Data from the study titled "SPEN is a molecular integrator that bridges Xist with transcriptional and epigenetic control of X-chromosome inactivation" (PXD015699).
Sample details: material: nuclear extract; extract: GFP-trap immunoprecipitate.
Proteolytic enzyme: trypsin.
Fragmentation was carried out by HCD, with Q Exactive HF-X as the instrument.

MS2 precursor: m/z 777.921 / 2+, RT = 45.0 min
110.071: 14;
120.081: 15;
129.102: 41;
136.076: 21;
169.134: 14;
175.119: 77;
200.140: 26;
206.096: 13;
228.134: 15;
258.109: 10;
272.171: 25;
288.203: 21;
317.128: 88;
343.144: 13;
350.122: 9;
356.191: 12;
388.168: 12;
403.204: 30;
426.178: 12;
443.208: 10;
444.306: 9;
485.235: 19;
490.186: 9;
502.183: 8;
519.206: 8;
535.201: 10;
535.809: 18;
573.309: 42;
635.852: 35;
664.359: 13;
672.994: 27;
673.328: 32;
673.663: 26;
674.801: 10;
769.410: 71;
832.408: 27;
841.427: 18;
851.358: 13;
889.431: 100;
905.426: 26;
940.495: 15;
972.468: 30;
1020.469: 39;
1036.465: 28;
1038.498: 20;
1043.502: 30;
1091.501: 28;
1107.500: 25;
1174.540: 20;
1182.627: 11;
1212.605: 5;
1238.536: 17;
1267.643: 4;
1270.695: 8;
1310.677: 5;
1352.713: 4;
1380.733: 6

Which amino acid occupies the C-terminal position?
Arginine, i.e. R.

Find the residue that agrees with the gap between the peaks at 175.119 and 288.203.
The interval measures 113.084 and matches leucine or isoleucine (L/I), residue mass 113.084.

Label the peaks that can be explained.
y1 (175.119), a2 (200.140), b2 (228.134), AGE internal (258.109), y2 (288.203), b3 (356.191), y3 (444.306), b4 (485.235), y9++ (535.809), y11++ (664.359), parent-NH3++ (769.410), y8-NH3 (940.495), y10-NH3 (1182.627), b11 (1267.643), y11-NH3 (1310.677), b12 (1380.733)

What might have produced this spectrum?
NLQEIQQAGERLR
Assignment confidence: almost certain, 99%
Not ruled out: none in contention
Probably mixed in: MGQM[+15.9949]AMGGAMGINNR [z=2] - b3 (317.128), y3 (403.204), b5 (535.201), y5 (573.309), y8 (832.408), y9 (889.431), y10 (1020.469)